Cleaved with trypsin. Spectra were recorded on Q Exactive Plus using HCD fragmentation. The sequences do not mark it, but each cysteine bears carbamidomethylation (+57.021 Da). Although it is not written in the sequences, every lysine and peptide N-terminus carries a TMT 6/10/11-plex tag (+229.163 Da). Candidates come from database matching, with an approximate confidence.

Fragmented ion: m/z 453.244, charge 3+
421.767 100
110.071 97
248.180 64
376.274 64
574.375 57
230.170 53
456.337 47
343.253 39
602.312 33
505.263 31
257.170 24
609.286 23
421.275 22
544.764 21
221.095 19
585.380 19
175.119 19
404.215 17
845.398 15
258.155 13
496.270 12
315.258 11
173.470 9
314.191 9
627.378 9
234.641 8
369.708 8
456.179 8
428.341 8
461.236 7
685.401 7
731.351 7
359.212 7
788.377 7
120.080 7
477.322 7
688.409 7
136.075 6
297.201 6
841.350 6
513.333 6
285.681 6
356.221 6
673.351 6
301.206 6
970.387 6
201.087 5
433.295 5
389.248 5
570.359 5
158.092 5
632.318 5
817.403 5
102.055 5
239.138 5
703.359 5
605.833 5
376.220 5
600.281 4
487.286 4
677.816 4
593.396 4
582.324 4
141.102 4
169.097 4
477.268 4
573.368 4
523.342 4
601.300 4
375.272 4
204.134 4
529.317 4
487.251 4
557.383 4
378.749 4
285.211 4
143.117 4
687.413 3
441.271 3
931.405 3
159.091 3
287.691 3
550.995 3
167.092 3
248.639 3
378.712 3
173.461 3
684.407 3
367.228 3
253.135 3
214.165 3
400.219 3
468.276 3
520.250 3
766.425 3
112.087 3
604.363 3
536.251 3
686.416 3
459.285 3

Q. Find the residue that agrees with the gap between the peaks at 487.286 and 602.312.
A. That is a gap of 115.026, so it matches asparagine (N) with deamidation (residue mass 115.027).

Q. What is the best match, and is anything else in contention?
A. AWN(deam)EGGHK [very strong]

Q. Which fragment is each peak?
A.
- 102.055: E immonium
- 110.071: H immonium
- 159.091: W immonium
- 230.170: cleaved tag
- 257.170: y2^2
- 285.681: y3^2
- 301.206: b1
- 314.191: y4^2
- 369.708: y5-H2O^2
- 376.274: y1
- 378.712: y5^2
- 459.285: a2
- 487.286: b2
- 513.333: y2
- 570.359: y3
- 602.312: b3
- 627.378: y4
- 703.359: a4
- 731.351: b4
- 788.377: b5
- 817.403: a6
- 845.398: b6